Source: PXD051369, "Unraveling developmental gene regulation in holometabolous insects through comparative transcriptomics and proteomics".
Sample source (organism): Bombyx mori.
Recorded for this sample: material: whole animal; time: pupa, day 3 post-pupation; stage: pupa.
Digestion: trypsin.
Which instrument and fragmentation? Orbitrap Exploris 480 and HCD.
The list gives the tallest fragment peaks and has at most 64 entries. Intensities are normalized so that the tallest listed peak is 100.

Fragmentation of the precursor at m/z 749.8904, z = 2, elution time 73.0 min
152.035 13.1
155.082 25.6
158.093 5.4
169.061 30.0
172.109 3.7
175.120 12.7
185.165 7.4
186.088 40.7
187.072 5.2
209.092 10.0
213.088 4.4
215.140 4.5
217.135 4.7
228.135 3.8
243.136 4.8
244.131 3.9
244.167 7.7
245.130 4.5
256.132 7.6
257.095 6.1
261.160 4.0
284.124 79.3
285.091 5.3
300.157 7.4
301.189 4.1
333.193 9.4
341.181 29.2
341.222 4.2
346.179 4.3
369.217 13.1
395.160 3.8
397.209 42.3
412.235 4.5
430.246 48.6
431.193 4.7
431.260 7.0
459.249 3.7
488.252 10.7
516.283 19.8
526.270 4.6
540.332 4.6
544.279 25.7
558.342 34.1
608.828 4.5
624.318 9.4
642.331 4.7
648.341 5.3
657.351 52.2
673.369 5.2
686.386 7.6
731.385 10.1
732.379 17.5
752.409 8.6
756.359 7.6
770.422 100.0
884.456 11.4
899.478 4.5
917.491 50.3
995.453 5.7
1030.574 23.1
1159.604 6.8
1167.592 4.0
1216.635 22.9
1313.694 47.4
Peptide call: GQPGELFPDKPWK
Assignment confidence: 0.99
Alternatives: none found
Modifications: none
Chemical formula: C71H103N17O19
Error: +3.1 ppm
Share of listed intensity explained: 78%
Neutral mass: 1497.766 Da
Matched peaks: {"int PG": 155.082, "a2": 158.093, "b2-17": 169.061, "b2": 186.088, "int GE": 187.072, "int PD": 213.088, "int EL-28": 215.140, "int FP-28": 217.135, "int EL": 243.136, "int DK": 244.131, "int FP": 245.130, "int LF": 261.160, "int PGE": 284.124, "int GEL": 300.157, "y2": 333.193, "int PDK": 341.181, "int PGEL": 397.209, "y3-18": 412.235, "y3": 430.246, "y7^2+": 459.249, "int FPDK": 488.252, "b10-18^2+": 526.270, "y4-18": 540.332, "int PGELF": 544.279, "y4": 558.342, "y10^2+": 608.828, "int PDKPW": 624.318, "y11-18^2+": 648.341, "y11^2+": 657.351, "y5": 673.369, "y6-18": 752.409, "y6": 770.422, "y7-18": 899.478, "y7": 917.491, "y8": 1030.574, "y10": 1216.635, "y11": 1313.694}